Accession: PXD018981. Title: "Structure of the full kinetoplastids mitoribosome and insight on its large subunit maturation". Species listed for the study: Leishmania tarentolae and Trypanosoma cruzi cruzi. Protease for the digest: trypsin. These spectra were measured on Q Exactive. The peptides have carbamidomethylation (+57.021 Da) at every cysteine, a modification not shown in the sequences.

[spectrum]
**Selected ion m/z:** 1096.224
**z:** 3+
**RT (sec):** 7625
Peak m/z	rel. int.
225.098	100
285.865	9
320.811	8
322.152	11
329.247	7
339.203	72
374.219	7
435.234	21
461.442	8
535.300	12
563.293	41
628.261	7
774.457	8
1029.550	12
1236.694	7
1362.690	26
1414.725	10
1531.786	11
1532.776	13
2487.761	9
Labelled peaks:
225.098  b2
322.152  b3
339.203  internal PLQ
435.234  b4
535.300  a5
563.293  b5
1029.550  y8
1362.690  y23 2+
1414.725  y11
1531.786  y26 2+
Potential peptides:
#1 SHPLQPQFGFVHALPTDNRDAIVQQWER	0.60
Precursor neutral mass: 3285.650 Da